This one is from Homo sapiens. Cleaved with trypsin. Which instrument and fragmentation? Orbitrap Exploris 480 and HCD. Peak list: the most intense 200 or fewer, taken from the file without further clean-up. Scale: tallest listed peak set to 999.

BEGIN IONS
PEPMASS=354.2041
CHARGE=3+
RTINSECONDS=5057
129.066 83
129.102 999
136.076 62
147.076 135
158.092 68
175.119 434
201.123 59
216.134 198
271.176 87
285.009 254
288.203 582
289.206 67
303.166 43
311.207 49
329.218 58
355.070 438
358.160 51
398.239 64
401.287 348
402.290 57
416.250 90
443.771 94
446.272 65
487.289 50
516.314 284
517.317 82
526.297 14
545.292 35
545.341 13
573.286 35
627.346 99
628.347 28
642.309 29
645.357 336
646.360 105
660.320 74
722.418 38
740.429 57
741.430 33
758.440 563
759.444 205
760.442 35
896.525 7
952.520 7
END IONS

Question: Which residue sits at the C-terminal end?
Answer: R (arginine).

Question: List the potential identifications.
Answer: SSKLEDLLR
Probability correct: 0.99

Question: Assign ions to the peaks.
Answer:
| m/z | ion |
|---|---|
| 288.203 | y2 |
| 758.440 | y6 |
| 175.119 | y1 |
| 401.287 | y3 |
| 645.357 | y5 |
| 516.314 | y4 |
| 759.444 | y6 M+1 |
| 216.134 | int SK |
| 147.076 | a2 |
| 646.360 | y5 M+1 |
| 627.346 | y5-H2O |
| 443.771 | y7++ |
| 416.250 | b4 |
| 271.176 | y2-NH3 |
| 517.317 | y4 M+1 |
| 660.320 | b6 |
| 158.092 | y1-NH3 |
| 289.206 | y2 M+1 |
| 398.239 | b4-H2O |
| 329.218 | int SKL |
| 740.429 | y6-H2O |
| 402.290 | y3 M+1 |
| 358.160 | int LED |
| 487.289 | y8++ |
| 311.207 | int SKL-H2O |
| 303.166 | b3 |
| 545.292 | b5 |
| 760.442 | y6 M+2 |
| 741.430 | y6-H2O M+1 |
| 642.309 | b6-H2O |
| 628.347 | y5-H2O M+1 |

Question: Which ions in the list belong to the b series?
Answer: b3, b4, b5 and b6.

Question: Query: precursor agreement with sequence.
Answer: The error is -1.8 ppm, given a calculated m/z of 354.2048.

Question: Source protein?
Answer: X-ray repair cross-complementing protein 6 (XRCC6, P12956), residues 236 to 244.

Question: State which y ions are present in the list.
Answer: y1, y2, y3, y4, y5, y6, y7 and y8.